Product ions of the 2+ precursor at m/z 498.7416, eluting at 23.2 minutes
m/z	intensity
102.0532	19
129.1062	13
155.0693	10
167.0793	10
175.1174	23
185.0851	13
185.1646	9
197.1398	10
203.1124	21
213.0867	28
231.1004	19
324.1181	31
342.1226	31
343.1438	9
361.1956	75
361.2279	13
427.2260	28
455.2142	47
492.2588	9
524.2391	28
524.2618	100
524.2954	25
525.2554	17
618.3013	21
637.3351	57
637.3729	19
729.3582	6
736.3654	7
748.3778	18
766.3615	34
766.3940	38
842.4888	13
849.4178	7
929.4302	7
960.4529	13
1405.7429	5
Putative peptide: ETELYWR
Conf.: near certain
PTMs: none
Share of listed intensity explained: 52%
Cleavages seen: 5 of 6
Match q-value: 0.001
Organism: Opisthorchis viverrini
Measured neutral mass: 995.469 Da
Order not shown by the fragments: E1-T2
Identified fragments: {"y1": 175.12, "y2": 361.20, "y3": 524.26, "y4": 637.34, "y5": 766.39, "b2": 231.10, "y5-H2O": 748.38, "y6-H2O": 849.42, "b2-H2O": 213.09, "b4-H2O": 455.21, "a1": 102.05}

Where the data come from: Source species: Opisthorchis viverrini. 15k EVs trypsin-shaved for surface peptides; sonicated to release cargo; pellet solubilised in Triton X-100/SDS for membrane proteins; SDS-PAGE in-gel digestion; Zip-Tip desalting; nanoLC C18 3-40% acetonitrile gradient; TripleTOF 6600 positive-mode IDA. Sample conditions: material: extracellular vesicles pelleting at 15,000 g (microvesicles); extract: EV cargo (luminal) proteins. Protease: trypsin. Acquired on TripleTOF 6600.